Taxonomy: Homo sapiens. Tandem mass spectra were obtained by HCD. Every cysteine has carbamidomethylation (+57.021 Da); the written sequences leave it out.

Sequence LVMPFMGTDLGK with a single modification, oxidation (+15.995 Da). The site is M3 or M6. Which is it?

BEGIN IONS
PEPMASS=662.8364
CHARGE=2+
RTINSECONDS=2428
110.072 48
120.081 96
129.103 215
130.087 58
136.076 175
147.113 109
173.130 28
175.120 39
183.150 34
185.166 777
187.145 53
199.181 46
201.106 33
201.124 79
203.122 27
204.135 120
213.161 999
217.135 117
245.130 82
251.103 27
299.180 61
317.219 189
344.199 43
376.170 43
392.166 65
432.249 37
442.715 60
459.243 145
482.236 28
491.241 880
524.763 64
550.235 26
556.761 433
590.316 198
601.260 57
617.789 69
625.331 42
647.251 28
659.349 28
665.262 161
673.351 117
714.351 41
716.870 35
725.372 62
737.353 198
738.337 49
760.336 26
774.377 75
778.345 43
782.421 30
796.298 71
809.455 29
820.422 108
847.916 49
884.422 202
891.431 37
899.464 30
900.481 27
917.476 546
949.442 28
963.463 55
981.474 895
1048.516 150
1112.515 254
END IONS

The modification is assigned to M6: LVMPFM[Oxidation]GTDLGK. It is M6, and not M3, that fits y9++ at 491.241, y8 at 884.422 and y9 at 981.474.

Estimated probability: 99%
Peak assignments: y1 (147.11), y2 (204.14), y3 (317.22), y4 (432.25), y6 (590.32), y7 (737.35), y8 (884.42), y8++ (442.72), y9 (981.47), y9++ (491.24), y10 (1112.52), y10++ (556.76), b2 (213.16), b3 (344.20), y1-H2O (129.10), y1-NH3 (130.09), y7-CH4SO (673.35), y8-CH4SO (820.42), y9-CH4SO (917.48), y9-H2O (963.46), y9-CH4SO++ (459.24), y9-H2O++ (482.24), y10-CH4SO (1048.52), y10-CH4SO++ (524.76), b7-H2O (774.38), a2 (185.17), internal PF-CO (217.14), internal PF (245.13), internal MPF (376.17), internal PFM[Oxidation] (392.17), internal PFM[Oxidation]GT (550.24), internal PFM[Oxidation]GTD (665.26), immonium F (120.08)